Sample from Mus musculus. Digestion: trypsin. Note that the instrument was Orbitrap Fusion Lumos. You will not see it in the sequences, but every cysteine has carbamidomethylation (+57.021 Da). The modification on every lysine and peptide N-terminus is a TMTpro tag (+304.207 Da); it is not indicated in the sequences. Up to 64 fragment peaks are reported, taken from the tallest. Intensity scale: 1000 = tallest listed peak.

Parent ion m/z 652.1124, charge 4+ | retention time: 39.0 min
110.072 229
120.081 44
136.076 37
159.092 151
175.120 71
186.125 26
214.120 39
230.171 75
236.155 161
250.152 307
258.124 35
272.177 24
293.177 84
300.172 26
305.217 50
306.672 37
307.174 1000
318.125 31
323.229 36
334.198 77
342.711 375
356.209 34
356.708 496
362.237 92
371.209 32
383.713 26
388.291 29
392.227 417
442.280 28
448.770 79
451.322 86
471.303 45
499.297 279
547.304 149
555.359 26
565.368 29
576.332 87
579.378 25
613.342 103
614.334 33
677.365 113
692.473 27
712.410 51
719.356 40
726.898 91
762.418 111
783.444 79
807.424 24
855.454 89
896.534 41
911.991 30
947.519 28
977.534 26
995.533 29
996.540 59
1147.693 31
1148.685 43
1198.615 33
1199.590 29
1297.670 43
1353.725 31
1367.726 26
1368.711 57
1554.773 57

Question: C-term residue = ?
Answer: Arginine (R).

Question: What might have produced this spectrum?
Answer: {"GHNVALWAVSDKGDVLCR": "high"}

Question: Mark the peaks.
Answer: b3^2 307.174 | b4^2 356.708 | b5^2 392.227 | b2^2 250.152 | b2 499.297 | imm H 110.072 | imm W 159.092 | y4 547.304 | y9^2 677.365 | y11^2 762.418 | b3 613.342 | b1 362.237 | y10^2 726.898 | y12^2 855.454 | y7^2 576.332 | b5 783.444 | b6^2 448.770 | y1 175.120 | b4 712.410 | intact tag 305.217 | a2 471.303 | b6 896.534 | y6 719.356 | NV internal 214.120 | WA internal 258.124 | ALW internal 371.209 | y2-17 318.125 | y9 1353.725 | y13^2 911.991 | y14^2 947.519 | b5-17^2 383.713 | NV-28 internal 186.125 | LW internal 300.172 | LW-28 internal 272.177

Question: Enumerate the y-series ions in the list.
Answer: y1, y4, y6, y7, y9, y10, y11, y12, y13 and y14.

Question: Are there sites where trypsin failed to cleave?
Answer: 1, after K12.

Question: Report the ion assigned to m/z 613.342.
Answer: The ion observed at m/z 613.342 is b3. It represents the first 3 residues (GHN), charge 1+.